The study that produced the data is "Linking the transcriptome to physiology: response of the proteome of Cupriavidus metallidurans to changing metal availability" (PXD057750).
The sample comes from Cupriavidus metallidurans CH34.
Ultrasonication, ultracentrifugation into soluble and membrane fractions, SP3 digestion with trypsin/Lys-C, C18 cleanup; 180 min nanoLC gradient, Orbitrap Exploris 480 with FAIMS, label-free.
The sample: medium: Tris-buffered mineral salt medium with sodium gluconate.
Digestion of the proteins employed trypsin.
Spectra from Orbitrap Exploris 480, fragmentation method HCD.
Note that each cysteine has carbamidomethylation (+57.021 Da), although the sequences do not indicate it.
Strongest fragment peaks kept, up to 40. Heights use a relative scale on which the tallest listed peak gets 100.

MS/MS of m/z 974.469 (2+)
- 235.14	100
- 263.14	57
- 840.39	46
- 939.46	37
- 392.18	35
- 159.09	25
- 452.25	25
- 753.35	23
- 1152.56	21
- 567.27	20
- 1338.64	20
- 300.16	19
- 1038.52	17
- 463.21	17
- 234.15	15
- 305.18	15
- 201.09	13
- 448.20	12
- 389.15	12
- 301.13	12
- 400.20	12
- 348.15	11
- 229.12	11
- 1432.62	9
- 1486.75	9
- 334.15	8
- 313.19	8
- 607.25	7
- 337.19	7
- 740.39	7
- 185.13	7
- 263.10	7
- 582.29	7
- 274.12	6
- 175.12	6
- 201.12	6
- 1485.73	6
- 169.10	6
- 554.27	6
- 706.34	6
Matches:
* YVEAFWNVVSWDFASK | near certain, 99%
Modifications: none
Intensity explained: 88%
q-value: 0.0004
Protein's organism: Cupriavidus metallidurans
Order not shown by the fragments: Y1-V2, S15-K16
Peak identities: y2 = 234.15, y3 = 305.18, y4 = 452.25, y5 = 567.27, y6 = 753.35, y7 = 840.39, y8 = 939.46, y9 = 1038.52, y10 = 1152.56, y11 = 1338.64, y12 = 1485.73, b2 = 263.14, b3 = 392.18, b4 = 463.21, a2 = 235.14, internal EA = 201.09, internal VE-CO = 201.12, internal VE = 229.12, internal DF = 263.10, internal SW = 274.12, internal VEA = 300.16, internal WN = 301.13, internal NVV = 313.19, internal EAF = 348.15, internal SWD = 389.15, internal WNV = 400.20, internal FWN = 448.20, imm W = 159.09